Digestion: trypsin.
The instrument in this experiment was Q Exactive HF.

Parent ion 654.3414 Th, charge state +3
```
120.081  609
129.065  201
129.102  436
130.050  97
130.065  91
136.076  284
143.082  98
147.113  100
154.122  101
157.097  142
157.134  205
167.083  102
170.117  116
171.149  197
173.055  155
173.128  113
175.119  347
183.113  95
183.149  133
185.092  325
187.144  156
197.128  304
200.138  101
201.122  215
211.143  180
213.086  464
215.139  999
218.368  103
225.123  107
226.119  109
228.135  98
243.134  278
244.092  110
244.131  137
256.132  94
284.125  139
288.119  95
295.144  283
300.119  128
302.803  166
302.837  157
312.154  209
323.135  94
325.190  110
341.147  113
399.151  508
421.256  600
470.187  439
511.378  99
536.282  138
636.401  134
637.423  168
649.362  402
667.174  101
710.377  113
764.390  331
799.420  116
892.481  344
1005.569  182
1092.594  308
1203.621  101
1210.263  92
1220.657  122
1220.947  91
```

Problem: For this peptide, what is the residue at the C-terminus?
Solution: That is arginine (R).

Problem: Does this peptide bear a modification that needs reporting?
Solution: No, none.

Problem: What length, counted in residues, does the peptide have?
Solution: Residue count: 18.

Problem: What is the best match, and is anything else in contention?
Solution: ELSPDAGAQSIKDLDFVR
Match confidence: probable, 90%

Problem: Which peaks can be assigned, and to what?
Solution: 120.08 imm F | 175.12 y1+ | 215.14 a2+ | 225.12 b2-H2O+ | 243.13 b2+ | 244.09 internal DAG | 284.13 internal PDA | 300.12 internal SPD | 312.15 b3-H2O+ | 325.19 y5++ | 341.15 internal PDAG | 421.26 y3+ | 536.28 y4+ | 649.36 y5+ | 710.38 y13++ | 764.39 y6+ | 892.48 y7+ | 1005.57 y8+ | 1092.59 y9+ | 1203.62 y10-NH3+ | 1220.66 y10+

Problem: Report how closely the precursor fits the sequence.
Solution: The calculated m/z equals 654.3373; accordingly, the error equals +6.2 ppm.

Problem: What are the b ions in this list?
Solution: b2.

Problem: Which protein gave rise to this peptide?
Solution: Succinate dehydrogenase [ubiquinone] flavoprotein subunit, mitochondrial (AFUA_3G07810, Q4WX09, Aspergillus fumigatus), residues 483 to 500.